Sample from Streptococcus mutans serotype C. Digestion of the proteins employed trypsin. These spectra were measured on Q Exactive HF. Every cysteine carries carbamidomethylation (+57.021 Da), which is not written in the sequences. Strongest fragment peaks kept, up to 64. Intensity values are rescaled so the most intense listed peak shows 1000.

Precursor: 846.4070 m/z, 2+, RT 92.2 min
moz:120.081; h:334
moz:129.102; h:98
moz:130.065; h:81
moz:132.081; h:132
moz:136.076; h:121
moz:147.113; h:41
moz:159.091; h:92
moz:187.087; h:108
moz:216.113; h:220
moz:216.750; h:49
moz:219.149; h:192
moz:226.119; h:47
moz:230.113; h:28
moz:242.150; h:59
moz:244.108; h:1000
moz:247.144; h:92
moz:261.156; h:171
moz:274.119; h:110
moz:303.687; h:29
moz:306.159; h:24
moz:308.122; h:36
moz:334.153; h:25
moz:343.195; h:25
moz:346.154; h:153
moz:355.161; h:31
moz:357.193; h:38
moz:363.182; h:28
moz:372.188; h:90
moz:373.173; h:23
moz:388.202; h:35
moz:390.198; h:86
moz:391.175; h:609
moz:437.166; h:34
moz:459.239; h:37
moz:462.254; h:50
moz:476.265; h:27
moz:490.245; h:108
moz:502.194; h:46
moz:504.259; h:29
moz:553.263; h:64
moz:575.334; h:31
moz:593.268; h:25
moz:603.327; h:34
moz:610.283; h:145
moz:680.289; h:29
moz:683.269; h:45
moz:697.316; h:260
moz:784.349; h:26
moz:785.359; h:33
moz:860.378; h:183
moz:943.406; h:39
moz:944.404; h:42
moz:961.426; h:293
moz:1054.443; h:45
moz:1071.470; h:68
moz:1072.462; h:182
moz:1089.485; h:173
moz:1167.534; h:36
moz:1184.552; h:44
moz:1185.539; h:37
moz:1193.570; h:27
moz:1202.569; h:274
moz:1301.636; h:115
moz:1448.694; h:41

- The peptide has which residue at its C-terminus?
  Lysine, i.e. K.

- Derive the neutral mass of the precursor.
  The value is 1690.799 Da, the product of (m/z − 1.00728) and 2.

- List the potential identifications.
  GWFVLQTYSGYENK (confidence 99%)

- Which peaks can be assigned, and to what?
  y1+ 147.113 | y2+ 261.156 | y3+ 390.198 | y4+ 553.263 | y5+ 610.283 | y6+ 697.316 | y7+ 860.378 | y8+ 961.426 | y9+ 1089.485 | y10+ 1202.569 | y11+ 1301.636 | y12+ 1448.694 | b2+ 244.108 | b3+ 391.175 | b4+ 490.245 | b5+ 603.327 | y1-H2O+ 129.102 | y3-H2O+ 372.188 | y6-NH3+ 680.289 | y8-NH3+ 944.404 | y9-H2O+ 1071.470 | y9-NH3+ 1072.462 | y10-H2O+ 1184.552 | y10-NH3+ 1185.539 | a2+ 216.113 | a3+ 363.182 | a4+ 462.254 | a5+ 575.334 | int(FV-CO) 219.149 | int(QT) 230.113 | int(LQ) 242.150 | int(FV) 247.144 | int(WF-CO) 306.159 | int(YSG) 308.122 | int(WF) 334.153 | int(LQT) 343.195 | int(SGYE) 437.166 | imm. F 120.081 | imm. Y 136.076 | imm. W 159.091

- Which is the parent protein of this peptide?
  Transcription termination/antitermination protein NusG (nusG, A0AAX1K2L3), residues 7 to 20.

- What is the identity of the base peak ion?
  The identity of the m/z 244.108 peak is b2+: the first 2 residues (GW), charge 1+.

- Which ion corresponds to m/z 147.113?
  You are looking at y1+ at m/z 147.113, which corresponds to the last residue (K), charge 1+.

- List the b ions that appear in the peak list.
  b2, b3, b4 and b5.